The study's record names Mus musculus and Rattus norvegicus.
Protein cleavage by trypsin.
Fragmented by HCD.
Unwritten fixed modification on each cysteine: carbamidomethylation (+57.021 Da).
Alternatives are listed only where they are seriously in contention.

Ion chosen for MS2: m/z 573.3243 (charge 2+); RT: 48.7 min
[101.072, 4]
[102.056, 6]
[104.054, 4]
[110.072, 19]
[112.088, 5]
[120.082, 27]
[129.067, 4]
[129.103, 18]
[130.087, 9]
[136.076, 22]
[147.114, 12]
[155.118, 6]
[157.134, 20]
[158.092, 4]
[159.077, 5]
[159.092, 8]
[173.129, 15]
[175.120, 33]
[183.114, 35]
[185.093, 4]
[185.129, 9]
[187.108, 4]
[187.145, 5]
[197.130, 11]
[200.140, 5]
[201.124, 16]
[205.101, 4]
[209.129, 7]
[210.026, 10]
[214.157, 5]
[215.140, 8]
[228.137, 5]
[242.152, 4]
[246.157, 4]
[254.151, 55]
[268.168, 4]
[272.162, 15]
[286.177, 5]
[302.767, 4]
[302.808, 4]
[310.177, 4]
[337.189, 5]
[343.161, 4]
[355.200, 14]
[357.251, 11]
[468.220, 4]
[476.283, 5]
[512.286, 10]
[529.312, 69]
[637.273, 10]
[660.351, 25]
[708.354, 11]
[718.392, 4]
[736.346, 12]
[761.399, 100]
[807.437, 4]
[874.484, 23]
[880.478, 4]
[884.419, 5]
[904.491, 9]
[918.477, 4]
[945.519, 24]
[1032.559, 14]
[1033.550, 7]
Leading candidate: LSAITMPSVAR (confidence 99%)
Molecular formula: C49H88N14O15S
Monoisotopic mass: 1144.6274 Da
Intensity explained: 65%
Backbone bonds with an ion: 8 of 10
Residues whose order the peaks leave open: P7-V9
Peaks accounted for: imm(M) = 104.054, imm(R-NH3) = 112.088, int. AI-CO = 157.134, y1-NH3 = 158.092, int. SA = 159.077, a2 = 173.129, y1 = 175.120, b2-H2O = 183.114, int. PS = 185.093, int. AI = 185.129, int. SV = 187.108, int. IT-CO = 187.145, int. IT-H2O = 197.130, b2 = 201.124, int. IT = 215.140, y2 = 246.157, b3-H2O = 254.151, int. AIT-H2O = 268.168, b3 = 272.162, int. AIT = 286.177, int. PSVA = 355.200, y5-NH3 = 512.286, y5 = 529.312, y6 = 660.351, y7 = 761.399, y8 = 874.484, y9 = 945.519, y10 = 1032.559